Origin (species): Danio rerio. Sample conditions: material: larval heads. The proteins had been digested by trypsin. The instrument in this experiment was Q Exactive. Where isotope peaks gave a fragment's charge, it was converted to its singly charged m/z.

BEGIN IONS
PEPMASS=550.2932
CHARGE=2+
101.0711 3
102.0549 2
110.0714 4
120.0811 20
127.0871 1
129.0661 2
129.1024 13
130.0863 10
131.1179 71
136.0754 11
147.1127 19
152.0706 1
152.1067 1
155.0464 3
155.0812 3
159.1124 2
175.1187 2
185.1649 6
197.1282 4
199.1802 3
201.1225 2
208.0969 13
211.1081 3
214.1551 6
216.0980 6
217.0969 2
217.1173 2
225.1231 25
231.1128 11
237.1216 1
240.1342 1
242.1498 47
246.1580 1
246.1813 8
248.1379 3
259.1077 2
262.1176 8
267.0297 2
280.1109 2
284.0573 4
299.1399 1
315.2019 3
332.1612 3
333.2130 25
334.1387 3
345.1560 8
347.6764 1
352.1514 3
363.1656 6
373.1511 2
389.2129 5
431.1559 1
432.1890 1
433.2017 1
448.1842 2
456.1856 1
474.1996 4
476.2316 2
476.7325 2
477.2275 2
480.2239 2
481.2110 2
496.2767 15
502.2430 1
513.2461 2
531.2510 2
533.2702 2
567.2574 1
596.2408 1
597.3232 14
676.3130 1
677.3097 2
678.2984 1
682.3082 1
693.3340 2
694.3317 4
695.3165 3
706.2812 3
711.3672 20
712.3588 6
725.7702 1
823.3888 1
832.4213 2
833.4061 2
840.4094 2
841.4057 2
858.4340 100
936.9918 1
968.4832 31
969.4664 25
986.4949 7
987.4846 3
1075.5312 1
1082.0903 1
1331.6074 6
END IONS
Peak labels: {"147.1127": "y1", "246.1813": "y2", "333.2130": "y3", "496.2767": "y4", "597.3232": "y5", "711.3672": "y6", "858.4340": "y7", "986.4949": "y8", "242.1498": "b2", "129.1024": "y1-H2O", "130.0863": "y1-NH3", "315.2019": "y3-H2O", "347.6764": "y6-NH3 2+", "841.4057": "y7-NH3", "968.4832": "y8-H2O", "969.4664": "y8-NH3", "225.1231": "b2-NH3", "214.1551": "a2", "216.0980": "internal NT", "262.1176": "internal FN", "334.1387": "internal TYS-H2O", "345.1560": "internal FNT-H2O", "352.1514": "internal TYS", "363.1656": "internal FNT", "101.0711": "immonium Q", "120.0811": "immonium F", "136.0754": "immonium Y"}
Top candidate: LQFNTYSVK (99%)
Mods: none | Molecular formula: C51H78N12O15 | Calculated mass: 1098.5710 Da | Precursor mass error: +0.8 ppm | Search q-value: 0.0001 | Species: Danio rerio | Precursor neutral mass: 1098.572 Da | Order not fixed by the main ion series: none